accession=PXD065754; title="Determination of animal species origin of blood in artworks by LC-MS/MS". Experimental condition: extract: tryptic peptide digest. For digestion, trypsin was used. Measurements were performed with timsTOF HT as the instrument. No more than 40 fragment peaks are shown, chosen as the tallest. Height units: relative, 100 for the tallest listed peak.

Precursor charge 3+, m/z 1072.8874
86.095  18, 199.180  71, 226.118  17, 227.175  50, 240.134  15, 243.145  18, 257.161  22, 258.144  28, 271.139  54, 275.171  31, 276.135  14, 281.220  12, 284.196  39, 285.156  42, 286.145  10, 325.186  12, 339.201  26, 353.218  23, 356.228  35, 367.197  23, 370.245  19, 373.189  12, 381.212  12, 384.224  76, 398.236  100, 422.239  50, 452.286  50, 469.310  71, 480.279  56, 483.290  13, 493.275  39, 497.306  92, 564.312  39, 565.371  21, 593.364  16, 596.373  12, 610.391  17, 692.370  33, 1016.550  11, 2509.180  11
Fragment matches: 275.171 (y2), 422.239 (y3), 493.275 (y4), 564.312 (y5), 692.370 (y6), 1016.550 (y9), 227.175 (b2), 284.196 (b3), 398.236 (b4), 497.306 (b5), 610.391 (b6), 257.161 (y2-H2O), 258.144 (y2-NH3), 381.212 (b4-NH3), 480.279 (b5-NH3), 593.364 (b6-NH3), 199.180 (a2), 370.245 (a4), 469.310 (a5), 226.118 (internal-PQ), 271.139 (internal-GNV), 276.135 (internal-FQ), 285.156 (internal-LGN), 325.186 (internal-PQV), 373.189 (internal-LVC[+57.0215]), 384.224 (internal-LGNV), 86.095 (immonium L/I)
Putative peptide: LLGNVLVC[+57.0215]VLAHH[+57.0215]FGHDFNPQVQAAFQK
Estimated confidence: 0.10
Also possible: LLGNVLVC[+57.0215]VLAH[+57.0215]HFGHDFNPQVQAAFQK 0.10; LLGNVLVC[+57.0215]VLAHHFGH[+57.0215]DFNPQVQAAFQK 0.10; LLGNVLVC[+57.0215]VLAHHFGHD[+57.0215]FNPQVQAAFQK 0.10